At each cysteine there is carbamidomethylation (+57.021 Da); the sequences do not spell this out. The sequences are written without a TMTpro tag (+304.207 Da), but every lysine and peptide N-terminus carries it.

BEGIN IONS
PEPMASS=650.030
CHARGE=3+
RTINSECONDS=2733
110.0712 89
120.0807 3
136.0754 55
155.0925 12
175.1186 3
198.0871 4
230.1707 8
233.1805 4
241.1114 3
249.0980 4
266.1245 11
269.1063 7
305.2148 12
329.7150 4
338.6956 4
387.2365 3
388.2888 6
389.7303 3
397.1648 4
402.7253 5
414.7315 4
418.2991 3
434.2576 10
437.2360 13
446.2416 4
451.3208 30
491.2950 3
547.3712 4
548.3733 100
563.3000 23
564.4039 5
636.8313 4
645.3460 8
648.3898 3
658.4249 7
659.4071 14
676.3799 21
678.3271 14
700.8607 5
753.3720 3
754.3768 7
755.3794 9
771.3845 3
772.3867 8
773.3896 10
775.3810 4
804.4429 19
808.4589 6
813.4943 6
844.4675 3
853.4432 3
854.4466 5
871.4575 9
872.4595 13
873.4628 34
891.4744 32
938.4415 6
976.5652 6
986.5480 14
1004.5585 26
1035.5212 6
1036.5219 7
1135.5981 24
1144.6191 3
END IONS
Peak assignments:
| m/z | ion |
|---|---|
| 451.3208 | y(1) |
| 548.3733 | y(2) |
| 813.4943 | y(4) |
| 434.2576 | b(1) |
| 563.3000 | b(2) |
| 676.3799 | b(3) |
| 804.4429 | b(4) |
| 891.4744 | b(5) |
| 1004.5585 | b(6) |
| 1135.5981 | b(7) |
| 636.8313 | b(8)(2+) |
| 700.8607 | b(9)(2+) |
| 658.4249 | y(3)-H2O |
| 659.4071 | y(3)-NH3 |
| 873.4628 | b(5)-H2O |
| 986.5480 | b(6)-H2O |
| 648.3898 | a(3) |
| 976.5652 | a(6) |
| 241.1114 | internal-MH-CO |
| 266.1245 | internal-HQ |
| 269.1063 | internal-MH |
| 397.1648 | internal-MHQ |
| 110.0712 | imm(H) |
| 305.2148 | whole tag |
Proposed peptide: EELQSLMHQPK
How sure: 99%
Matched intensity: 64%
Backbone bonds with an ion: 10 of 10
Protein match: Pre-B-cell leukemia transcription factor-interacting protein 1 (PBXIP1, Q96AQ6)
Location: 294-304
Order not shown by the fragments: none

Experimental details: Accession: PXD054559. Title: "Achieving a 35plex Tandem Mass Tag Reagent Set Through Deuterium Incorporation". Derived from Homo sapiens. Conditions of this sample: material: cells. Proteins were proteolysed with trypsin. Dissociation method: HCD.